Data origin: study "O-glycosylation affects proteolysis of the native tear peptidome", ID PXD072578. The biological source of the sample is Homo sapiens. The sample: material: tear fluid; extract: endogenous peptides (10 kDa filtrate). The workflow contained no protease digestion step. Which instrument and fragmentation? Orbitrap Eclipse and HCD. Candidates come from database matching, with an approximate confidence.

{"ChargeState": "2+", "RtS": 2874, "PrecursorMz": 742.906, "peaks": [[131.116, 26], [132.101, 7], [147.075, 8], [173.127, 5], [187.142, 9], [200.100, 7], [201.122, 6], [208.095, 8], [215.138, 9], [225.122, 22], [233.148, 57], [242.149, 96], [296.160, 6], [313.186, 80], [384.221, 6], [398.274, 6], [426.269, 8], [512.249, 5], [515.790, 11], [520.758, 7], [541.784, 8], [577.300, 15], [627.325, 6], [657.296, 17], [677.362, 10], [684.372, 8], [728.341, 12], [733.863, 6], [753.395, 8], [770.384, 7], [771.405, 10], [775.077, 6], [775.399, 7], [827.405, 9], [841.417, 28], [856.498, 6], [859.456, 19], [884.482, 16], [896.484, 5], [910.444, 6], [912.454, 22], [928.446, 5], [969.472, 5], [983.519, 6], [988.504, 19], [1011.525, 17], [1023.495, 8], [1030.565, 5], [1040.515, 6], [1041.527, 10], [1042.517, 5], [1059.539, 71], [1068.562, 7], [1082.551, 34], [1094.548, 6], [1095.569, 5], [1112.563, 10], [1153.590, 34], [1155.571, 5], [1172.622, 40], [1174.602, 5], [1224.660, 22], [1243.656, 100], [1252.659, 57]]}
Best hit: IQAIAENRADAVTL
P(correct): 99%
Formula: C63H109N19O22
Calculated monoisotopic mass: 1483.7995 Da
Bonds covered: 10 of 13
From protein: Lactotransferrin (LTF, P02788)
Protein positions: 65-78
Labelled peaks:
y1 132.101
int(VT-CO) 173.127
int(QA) 200.100
int(VT) 201.122
y2-H2O 215.138
b2-NH3 225.122
y2 233.148
b2 242.149
b3-NH3 296.160
b3 313.186
int(QAIA) 384.221
a4 398.274
b4 426.269
b10²⁺ 541.784
b11²⁺ 577.300
b13²⁺ 677.362
y8 859.456
b8 896.484
y9 988.504
y10-H2O 1041.527
y10-NH3 1042.517
y10 1059.539
b10 1082.551
b11 1153.590
y11 1172.622
a12 1224.660
y12 1243.656
b12 1252.659